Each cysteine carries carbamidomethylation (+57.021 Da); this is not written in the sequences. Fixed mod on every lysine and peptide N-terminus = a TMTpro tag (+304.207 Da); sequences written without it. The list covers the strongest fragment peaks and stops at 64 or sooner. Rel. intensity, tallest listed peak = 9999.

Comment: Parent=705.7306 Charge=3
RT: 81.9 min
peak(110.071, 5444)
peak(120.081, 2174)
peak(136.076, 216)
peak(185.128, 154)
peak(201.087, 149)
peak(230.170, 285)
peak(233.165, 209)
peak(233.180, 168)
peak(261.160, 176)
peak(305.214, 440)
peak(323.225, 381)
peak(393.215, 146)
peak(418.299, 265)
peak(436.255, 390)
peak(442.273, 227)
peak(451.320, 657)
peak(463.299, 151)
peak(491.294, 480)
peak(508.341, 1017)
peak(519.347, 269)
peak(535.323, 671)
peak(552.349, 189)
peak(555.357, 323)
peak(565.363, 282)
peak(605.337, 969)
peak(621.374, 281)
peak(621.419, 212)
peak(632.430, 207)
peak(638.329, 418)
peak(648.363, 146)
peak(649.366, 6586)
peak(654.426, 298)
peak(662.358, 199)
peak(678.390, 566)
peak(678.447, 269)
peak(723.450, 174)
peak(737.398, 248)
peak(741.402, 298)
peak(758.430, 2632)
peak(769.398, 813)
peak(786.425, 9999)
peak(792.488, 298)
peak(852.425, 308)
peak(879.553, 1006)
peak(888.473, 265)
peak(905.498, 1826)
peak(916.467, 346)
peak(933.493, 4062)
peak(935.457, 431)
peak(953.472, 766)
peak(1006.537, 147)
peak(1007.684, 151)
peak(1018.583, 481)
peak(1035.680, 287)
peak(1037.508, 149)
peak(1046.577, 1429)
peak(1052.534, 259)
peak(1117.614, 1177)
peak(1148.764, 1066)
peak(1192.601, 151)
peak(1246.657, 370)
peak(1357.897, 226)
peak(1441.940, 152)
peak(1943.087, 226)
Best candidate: WM[Oxidation]VDTVGTLNGLGK (90%)
Chemical formula: C82[13C]14H157N19[15N]4O27S
Calculated mass: 2114.1691 Da
Precursor error: +0.4 ppm
Matched intensity: 11%
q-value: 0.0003
Annotation:
peak(110.071, 5444) ?
peak(120.081, 2174) ?
peak(136.076, 216) ?
peak(185.128, 154) ?
peak(201.087, 149) ?
peak(230.170, 285) ?
peak(233.165, 209) ?
peak(233.180, 168) ?
peak(261.160, 176) ?
peak(305.214, 440) tag ion
peak(323.225, 381) ?
peak(393.215, 146) ?
peak(418.299, 265) ?
peak(436.255, 390) ?
peak(442.273, 227) ?
peak(451.320, 657) y1
peak(463.299, 151) a1
peak(491.294, 480) b1
peak(508.341, 1017) y2
peak(519.347, 269) ?
peak(535.323, 671) ?
peak(552.349, 189) ?
peak(555.357, 323) ?
peak(565.363, 282) ?
peak(605.337, 969) ?
peak(621.374, 281) ?
peak(621.419, 212) y3
peak(632.430, 207) ?
peak(638.329, 418) b2
peak(648.363, 146) ?
peak(649.366, 6586) ?
peak(654.426, 298) ?
peak(662.358, 199) ?
peak(678.390, 566) ?
peak(678.447, 269) y4
peak(723.450, 174) ?
peak(737.398, 248) b3
peak(741.402, 298) ?
peak(758.430, 2632) ?
peak(769.398, 813) ?
peak(786.425, 9999) ?
peak(792.488, 298) y5
peak(852.425, 308) b4
peak(879.553, 1006) ?
peak(888.473, 265) ?
peak(905.498, 1826) ?
peak(916.467, 346) ?
peak(933.493, 4062) ?
peak(935.457, 431) b5-H2O
peak(953.472, 766) b5
peak(1006.537, 147) ?
peak(1007.684, 151) ?
peak(1018.583, 481) ?
peak(1035.680, 287) ?
peak(1037.508, 149) ?
peak(1046.577, 1429) ?
peak(1052.534, 259) b6
peak(1117.614, 1177) ?
peak(1148.764, 1066) ?
peak(1192.601, 151) b8-H2O
peak(1246.657, 370) ?
peak(1357.897, 226) ?
peak(1441.940, 152) ?
peak(1943.087, 226) ?

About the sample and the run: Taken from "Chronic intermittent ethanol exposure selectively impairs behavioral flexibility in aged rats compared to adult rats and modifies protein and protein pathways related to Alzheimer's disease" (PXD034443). The origin of the sample is Rattus norvegicus. The sample: material: hippocampus; time: aged (70 weeks old at start); tmt mix: ethanol gavage and water gavage rats; fraction: 18. Digested with trypsin. The instrument in this experiment was Q Exactive HF.